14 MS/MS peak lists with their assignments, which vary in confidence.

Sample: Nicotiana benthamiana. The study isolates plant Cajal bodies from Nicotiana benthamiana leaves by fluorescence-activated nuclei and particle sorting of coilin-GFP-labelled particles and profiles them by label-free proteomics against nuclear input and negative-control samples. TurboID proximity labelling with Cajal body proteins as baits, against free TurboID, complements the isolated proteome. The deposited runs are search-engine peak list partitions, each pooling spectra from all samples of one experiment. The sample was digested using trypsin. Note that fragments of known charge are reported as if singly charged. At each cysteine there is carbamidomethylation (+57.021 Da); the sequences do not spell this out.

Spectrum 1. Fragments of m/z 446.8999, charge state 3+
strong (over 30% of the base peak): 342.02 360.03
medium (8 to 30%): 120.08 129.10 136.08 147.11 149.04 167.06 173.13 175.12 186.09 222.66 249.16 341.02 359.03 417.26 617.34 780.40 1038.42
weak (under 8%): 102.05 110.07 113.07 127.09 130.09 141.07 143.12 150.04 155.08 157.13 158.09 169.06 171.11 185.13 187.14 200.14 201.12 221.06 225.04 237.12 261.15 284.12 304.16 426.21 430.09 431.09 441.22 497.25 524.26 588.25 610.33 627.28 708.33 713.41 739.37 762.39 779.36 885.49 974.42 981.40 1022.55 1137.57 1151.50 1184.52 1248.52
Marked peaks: 175.12 -> y1 +R | 222.66 -> y3++ +IR | 713.41 -> y6 +PGD | 885.49 -> y8 +AT | 1022.55 -> y9 +H | 1137.57 -> y10 +D | 201.12 -> b2 +SL | 779.36 -> b8 | 158.09 -> y1-NH3 | 173.13 -> a2 | 110.07 -> imm. H
Candidate: SLDHATPGDIRR isolated at M+1
Estimated confidence: 65%
Not ruled out: none found

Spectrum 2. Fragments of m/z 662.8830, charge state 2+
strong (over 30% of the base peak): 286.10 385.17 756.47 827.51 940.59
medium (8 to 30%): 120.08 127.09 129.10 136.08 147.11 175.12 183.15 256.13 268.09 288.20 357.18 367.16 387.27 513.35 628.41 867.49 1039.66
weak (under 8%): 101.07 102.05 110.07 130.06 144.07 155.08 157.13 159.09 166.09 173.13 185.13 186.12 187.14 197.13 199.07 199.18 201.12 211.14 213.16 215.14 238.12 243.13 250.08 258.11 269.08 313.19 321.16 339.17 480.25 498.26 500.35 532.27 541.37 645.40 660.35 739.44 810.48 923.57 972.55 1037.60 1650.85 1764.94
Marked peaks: 175.12 -> y1 +R | 288.20 -> y2 +L | 387.27 -> y3 +V | 500.35 -> y4 +I | 628.41 -> y5 +Q | 756.47 -> y6 +Q | 827.51 -> y7 +A | 940.59 -> y8 +L | 1039.66 -> y9 +V | 286.10 -> b2 +[Acetyl]-EN | 385.17 -> b3 +V | 498.26 -> b4 +L | 739.44 -> y6-NH3 | 810.48 -> y7-NH3 | 923.57 -> y8-NH3 | 268.09 -> b2-H2O | 269.08 -> b2-NH3 | 367.16 -> b3-H2O | 480.25 -> b4-H2O | 144.07 -> a1 | 258.11 -> a2 | 357.18 -> a3 | 157.13 -> LA-CO internal | 185.13 -> LA internal | 213.16 -> VL internal | 313.19 -> LAQ internal | 101.07 -> imm. Q | 102.05 -> imm. E
Candidate: [Acetyl]-ENVLAQQIVLR
Estimated confidence: 75%
Not ruled out: none found

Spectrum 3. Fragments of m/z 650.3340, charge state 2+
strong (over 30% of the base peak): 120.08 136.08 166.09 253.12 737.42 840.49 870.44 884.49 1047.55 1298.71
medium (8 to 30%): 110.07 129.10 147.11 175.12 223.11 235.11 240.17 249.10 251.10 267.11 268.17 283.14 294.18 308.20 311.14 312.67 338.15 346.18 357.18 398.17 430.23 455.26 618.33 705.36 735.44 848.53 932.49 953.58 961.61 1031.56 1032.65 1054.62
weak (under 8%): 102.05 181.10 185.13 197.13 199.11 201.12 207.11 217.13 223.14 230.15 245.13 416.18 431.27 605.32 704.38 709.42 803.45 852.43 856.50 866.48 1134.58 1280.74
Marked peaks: 166.09 -> y1 +F | 253.12 -> y2 +S | 416.18 -> y3 +Y | 870.44 -> y7 | 230.15 -> b2 +TK | 430.23 -> b4 +AE | 312.67 -> b6++ +PP | 737.42 -> b7 +I | 884.49 -> b8 +F | 1047.55 -> b9 +Y | 1134.58 -> b10 +S | 235.11 -> y2-H2O | 398.17 -> y3-H2O | 852.43 -> y7-H2O | 866.48 -> b8-H2O | 709.42 -> a7 | 856.50 -> a8 | 223.11 -> YS-CO internal | 251.10 -> YS internal | 283.14 -> FY-CO internal | 308.20 -> PPI internal | 311.14 -> FY internal | 455.26 -> PPIF internal | 618.33 -> PPIFY internal | 705.36 -> PPIFYS internal | 102.05 -> imm. E | 120.08 -> imm. F | 136.08 -> imm. Y
Candidate: TKAEPPIFYSF
Estimated confidence: 99%
Not ruled out: none found

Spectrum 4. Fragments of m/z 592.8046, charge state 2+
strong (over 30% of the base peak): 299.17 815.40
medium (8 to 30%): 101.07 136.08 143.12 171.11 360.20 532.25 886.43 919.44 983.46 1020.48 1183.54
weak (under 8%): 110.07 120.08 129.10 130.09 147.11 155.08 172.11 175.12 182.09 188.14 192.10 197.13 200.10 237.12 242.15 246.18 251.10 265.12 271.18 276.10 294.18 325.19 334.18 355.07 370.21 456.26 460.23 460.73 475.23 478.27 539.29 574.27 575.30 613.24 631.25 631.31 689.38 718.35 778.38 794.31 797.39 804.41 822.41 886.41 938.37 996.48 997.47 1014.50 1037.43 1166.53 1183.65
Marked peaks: 175.12 -> y1 +R | 360.20 -> y3 +GQ | 475.23 -> y4 +N[Deamidated] | 532.25 -> y5 +G | 631.31 -> y6 +V | 718.35 -> y7 +S | 815.40 -> y8 +P | 886.43 -> y9 +A | 1014.50 -> y10 +Q | 171.11 -> b2 +GL | 299.17 -> b3 +Q | 370.21 -> b4 +A | 797.39 -> y8-H2O | 996.48 -> y10-H2O | 997.47 -> y10-NH3 | 143.12 -> a2 | 271.18 -> a3 | 172.11 -> QA-CO internal | 200.10 -> QA internal | 242.15 -> LQ internal | 101.07 -> imm. Q
Candidate: GLQAPSVGN[Deamidated]GQR
Estimated confidence: 99%
Not ruled out: none found

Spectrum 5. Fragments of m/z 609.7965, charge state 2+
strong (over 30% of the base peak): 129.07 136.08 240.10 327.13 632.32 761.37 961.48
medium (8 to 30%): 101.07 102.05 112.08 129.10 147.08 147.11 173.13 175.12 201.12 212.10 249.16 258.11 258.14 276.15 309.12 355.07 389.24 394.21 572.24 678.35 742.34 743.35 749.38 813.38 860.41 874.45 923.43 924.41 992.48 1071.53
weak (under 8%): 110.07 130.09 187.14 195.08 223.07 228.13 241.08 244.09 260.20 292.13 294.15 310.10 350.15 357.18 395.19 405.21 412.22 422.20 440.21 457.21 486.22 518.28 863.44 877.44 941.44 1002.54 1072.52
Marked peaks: 147.11 -> y1 +K | 294.15 -> y2 +M[Oxidation] | 457.21 -> y3 +Y | 572.24 -> y4 +D | 742.34 -> y6 +GI | 813.38 -> y7 +A | 941.44 -> y8 +Q | 405.21 -> b3 +LYQ | 129.10 -> y1-H2O | 130.09 -> y1-NH3 | 678.35 -> y6-CH4SO | 749.38 -> y7-CH4SO | 877.44 -> y8-CH4SO | 923.43 -> y8-H2O | 924.41 -> y8-NH3 | 249.16 -> a2 | 101.07 -> imm. Q | 136.08 -> imm. Y | 743.35 -> y6 13C
Candidate: LYQAGIDYM[Oxidation]K isolated at M+1
Estimated confidence: 95%
Not ruled out: none found

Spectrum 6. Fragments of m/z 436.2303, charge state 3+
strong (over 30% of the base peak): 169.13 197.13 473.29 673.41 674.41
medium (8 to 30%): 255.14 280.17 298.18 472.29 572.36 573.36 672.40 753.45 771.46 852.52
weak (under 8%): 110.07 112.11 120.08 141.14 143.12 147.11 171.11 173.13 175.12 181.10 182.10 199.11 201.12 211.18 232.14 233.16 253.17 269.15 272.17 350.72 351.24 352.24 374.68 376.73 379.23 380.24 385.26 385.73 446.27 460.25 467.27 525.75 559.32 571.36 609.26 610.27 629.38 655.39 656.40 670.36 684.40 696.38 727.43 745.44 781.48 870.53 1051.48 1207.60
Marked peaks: 175.12 -> y1 +R | 232.14 -> y2 +G | 460.25 -> y4 +ID | 559.32 -> y5 +V | 280.17 -> y5++ | 696.38 -> y6 +H | 374.68 -> b6++ | 1051.48 -> y9-NH3 | 525.75 -> y9-H2O++ | 211.18 -> a2 | 110.07 -> imm. H
Candidate: [Delta:H(2)C(2)]-VLQDEHVIDGR
Estimated confidence: 35%
Not ruled out: none found

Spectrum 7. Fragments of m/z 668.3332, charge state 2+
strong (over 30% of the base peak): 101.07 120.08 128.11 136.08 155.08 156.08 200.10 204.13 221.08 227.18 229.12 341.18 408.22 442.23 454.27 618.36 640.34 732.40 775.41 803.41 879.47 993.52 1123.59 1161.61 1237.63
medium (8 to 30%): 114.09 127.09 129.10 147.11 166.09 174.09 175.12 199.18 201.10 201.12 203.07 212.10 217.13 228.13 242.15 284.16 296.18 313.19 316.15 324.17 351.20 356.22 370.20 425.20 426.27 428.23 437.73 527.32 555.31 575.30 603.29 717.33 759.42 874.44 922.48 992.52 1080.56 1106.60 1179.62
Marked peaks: 221.08 -> y2 +DS | 284.16 -> b2 +[Acetyl]-IQ | 341.18 -> b3 +G | 454.27 -> b4 +I | 640.34 -> b5 +W | 803.41 -> b6 +Y | 874.44 -> b7 +A | 203.07 -> y2-H2O | 316.15 -> y3-H2O | 128.11 -> a1 | 313.19 -> a3 | 426.27 -> a4 | 775.41 -> a6 | 101.07 -> imm. Q | 136.08 -> imm. Y
Candidate: [Acetyl]-IQGIWYAQLDS
Estimated confidence: 85%
Not ruled out: none found

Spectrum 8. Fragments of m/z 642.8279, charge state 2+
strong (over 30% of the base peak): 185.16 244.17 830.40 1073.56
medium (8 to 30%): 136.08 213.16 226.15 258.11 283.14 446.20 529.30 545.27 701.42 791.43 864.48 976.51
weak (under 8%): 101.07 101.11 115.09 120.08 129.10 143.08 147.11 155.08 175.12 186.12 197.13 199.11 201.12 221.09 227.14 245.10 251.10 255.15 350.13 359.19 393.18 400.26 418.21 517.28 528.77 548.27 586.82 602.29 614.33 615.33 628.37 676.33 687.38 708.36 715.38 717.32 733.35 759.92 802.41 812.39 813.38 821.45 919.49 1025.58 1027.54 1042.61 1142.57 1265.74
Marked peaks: 147.11 -> y1 +K | 244.17 -> y2 +P | 400.26 -> y4 +GV | 701.42 -> y7 +STL | 864.48 -> y8 +Y | 1027.54 -> y9 +Y | 1142.57 -> y10 +D | 143.08 -> b2 +AA | 258.11 -> b3 +D | 129.10 -> y1-H2O | 226.15 -> y2-H2O | 227.14 -> y2-NH3 | 115.09 -> a2 | 350.13 -> ADY internal | 359.19 -> STLG internal | 101.11 -> imm. K | 136.08 -> imm. Y
Candidate: AADYYSTLGVPK
Estimated confidence: 99%
Not ruled out: none found

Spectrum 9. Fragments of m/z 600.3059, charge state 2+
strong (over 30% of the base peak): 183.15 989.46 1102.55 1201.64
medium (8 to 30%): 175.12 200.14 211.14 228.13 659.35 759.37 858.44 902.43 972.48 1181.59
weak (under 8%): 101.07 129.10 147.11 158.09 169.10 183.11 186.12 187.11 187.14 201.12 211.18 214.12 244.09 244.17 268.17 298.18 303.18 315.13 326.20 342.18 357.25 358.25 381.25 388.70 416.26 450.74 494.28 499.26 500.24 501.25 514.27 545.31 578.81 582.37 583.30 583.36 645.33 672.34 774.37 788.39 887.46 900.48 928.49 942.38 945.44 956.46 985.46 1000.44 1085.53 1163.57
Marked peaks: 175.12 -> y1 +R | 303.18 -> y2 +Q | 416.26 -> y3 +L | 545.31 -> y4 +E | 659.35 -> y5 +N | 788.39 -> y6 +E | 902.43 -> y7 +N | 989.46 -> y8 +S | 1102.55 -> y9 +L | 211.14 -> b2 +PL | 298.18 -> b3 +S | 158.09 -> y1-NH3 | 183.15 -> a2 | 183.11 -> LS-H2O internal | 201.12 -> LS internal | 244.09 -> NE internal | 101.07 -> imm. Q
Candidate: PLSNENELQR
Estimated confidence: 99%
Not ruled out: none found

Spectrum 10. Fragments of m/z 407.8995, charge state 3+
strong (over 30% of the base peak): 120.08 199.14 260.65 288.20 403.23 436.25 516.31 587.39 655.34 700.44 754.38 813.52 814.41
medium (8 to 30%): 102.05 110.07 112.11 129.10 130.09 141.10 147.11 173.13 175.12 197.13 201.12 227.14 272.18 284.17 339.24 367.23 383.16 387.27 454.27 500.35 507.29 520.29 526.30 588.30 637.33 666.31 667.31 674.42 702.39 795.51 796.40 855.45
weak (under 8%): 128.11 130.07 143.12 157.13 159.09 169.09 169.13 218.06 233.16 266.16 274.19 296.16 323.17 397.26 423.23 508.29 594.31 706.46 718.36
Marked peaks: 147.11 -> y1 +K | 284.17 -> y2 +H | 397.26 -> y3 +L | 526.30 -> y4 +E | 655.34 -> y5 +E | 855.45 -> y7 +SI | 197.13 -> b2 +[Delta:H(2)C(2)]-LG | 367.23 -> b4 +GI | 454.27 -> b5 +S | 129.10 -> y1-H2O | 130.09 -> y1-NH3 | 266.16 -> y2-H2O | 508.29 -> y4-H2O | 637.33 -> y5-H2O | 436.25 -> b5-H2O | 112.11 -> a1 | 169.13 -> a2 | 339.24 -> a4 | 102.05 -> imm. E | 110.07 -> imm. H
Candidate: [Delta:H(2)C(2)]-LGGISIEELHK
Estimated confidence: 85%
Not ruled out: none found

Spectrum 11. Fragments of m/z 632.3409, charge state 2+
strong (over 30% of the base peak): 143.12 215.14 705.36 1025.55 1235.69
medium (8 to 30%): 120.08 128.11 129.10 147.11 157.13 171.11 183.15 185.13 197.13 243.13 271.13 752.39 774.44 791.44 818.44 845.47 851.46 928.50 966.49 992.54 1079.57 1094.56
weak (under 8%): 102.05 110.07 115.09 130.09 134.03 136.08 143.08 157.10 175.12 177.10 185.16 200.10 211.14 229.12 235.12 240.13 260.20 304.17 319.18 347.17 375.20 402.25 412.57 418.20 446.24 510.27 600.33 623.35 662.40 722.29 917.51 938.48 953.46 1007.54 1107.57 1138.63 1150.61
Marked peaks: 147.11 -> y1 +K | 705.36 -> y6 | 818.44 -> y7 +I | 917.51 -> y8 +V | 143.08 -> b2 +AA | 200.10 -> b3 +G | 347.17 -> b4 +F | 446.24 -> b5 +V | 129.10 -> y1-H2O | 130.09 -> y1-NH3 | 115.09 -> a2 | 319.18 -> a4 | 102.05 -> imm. E | 120.08 -> imm. F
Candidate: AAGFVIPEAFNK
Estimated confidence: 90%
Not ruled out: none found

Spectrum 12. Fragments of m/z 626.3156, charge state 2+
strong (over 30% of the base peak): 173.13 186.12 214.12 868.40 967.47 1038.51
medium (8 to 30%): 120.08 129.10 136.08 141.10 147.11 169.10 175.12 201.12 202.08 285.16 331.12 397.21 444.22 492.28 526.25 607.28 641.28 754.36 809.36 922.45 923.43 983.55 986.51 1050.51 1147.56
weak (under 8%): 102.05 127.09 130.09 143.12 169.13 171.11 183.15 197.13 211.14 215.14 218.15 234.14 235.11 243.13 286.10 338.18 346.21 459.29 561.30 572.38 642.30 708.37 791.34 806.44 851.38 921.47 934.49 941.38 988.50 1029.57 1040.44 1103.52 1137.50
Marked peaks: 147.11 -> y1 +K | 218.15 -> y2 +A | 346.21 -> y3 +Q | 459.29 -> y4 +L | 572.38 -> y5 +L | 806.44 -> y7 +SM[Oxidation] | 921.47 -> y8 +D | 1050.51 -> y9 +E | 201.12 -> b2 +SL | 129.10 -> y1-H2O | 130.09 -> y1-NH3 | 986.51 -> y9-CH4SO | 173.13 -> a2 | 102.05 -> imm. E
Candidate: SLEDSM[Oxidation]LLQAK isolated at M+1
Estimated confidence: 90%
Not ruled out: none found

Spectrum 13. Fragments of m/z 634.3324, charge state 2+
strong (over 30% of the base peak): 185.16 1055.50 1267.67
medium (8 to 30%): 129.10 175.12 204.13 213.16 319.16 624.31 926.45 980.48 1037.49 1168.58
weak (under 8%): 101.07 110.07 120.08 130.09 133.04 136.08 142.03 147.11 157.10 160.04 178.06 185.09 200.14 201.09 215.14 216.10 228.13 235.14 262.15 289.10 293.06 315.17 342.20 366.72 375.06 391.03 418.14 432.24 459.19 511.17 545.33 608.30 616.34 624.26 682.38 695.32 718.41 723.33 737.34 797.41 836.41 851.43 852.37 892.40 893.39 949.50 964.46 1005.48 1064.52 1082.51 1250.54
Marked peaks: 147.11 -> y1 +K | 204.13 -> y2 +G | 319.16 -> y3 +N[Deamidated] | 432.24 -> y4 +I | 545.33 -> y5 +I | 682.38 -> y6 +H | 797.41 -> y7 +D | 926.45 -> y8 +E | 1055.50 -> y9 +E | 1168.58 -> y10 +I | 213.16 -> b2 +VI | 342.20 -> b3 +E | 723.33 -> b6 +EDH | 836.41 -> b7 +I | 949.50 -> b8 +I | 1064.52 -> b9 +N[Deamidated] | 129.10 -> y1-H2O | 130.09 -> y1-NH3 | 1037.49 -> y9-H2O | 185.16 -> a2 | 110.07 -> imm. H
Candidate: VIEEDHIIN[Deamidated]GK
Estimated confidence: 99%
Not ruled out: none found

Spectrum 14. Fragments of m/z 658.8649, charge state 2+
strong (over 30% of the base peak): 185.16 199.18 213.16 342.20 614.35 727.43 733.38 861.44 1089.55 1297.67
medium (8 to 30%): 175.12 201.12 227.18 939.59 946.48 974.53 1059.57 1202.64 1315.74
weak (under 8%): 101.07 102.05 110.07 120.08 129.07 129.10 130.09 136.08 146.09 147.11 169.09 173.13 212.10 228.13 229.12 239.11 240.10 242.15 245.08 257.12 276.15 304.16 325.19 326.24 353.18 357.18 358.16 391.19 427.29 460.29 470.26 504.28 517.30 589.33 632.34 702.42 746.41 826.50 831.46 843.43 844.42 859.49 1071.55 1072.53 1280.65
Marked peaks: 175.12 -> y1 +R | 304.16 -> y2 +E | 391.19 -> y3 +S | 504.28 -> y4 +L | 632.34 -> y5 +Q | 733.38 -> y6 +T | 861.44 -> y7 +Q | 974.53 -> y8 +I | 1089.55 -> y9 +D | 1202.64 -> y10 +I | 227.18 -> b2 +II | 342.20 -> b3 +D | 843.43 -> y7-H2O | 844.42 -> y7-NH3 | 1071.55 -> y9-H2O | 1072.53 -> y9-NH3 | 199.18 -> a2 | 173.13 -> LS-CO internal | 201.12 -> LS internal | 229.12 -> ID internal | 242.15 -> IQ internal | 357.18 -> DIQ internal | 470.26 -> IDIQ internal | 101.07 -> imm. Q | 102.05 -> imm. E
Candidate: IIDIQTQLSER isolated at M+1
Estimated confidence: 99%
Not ruled out: none found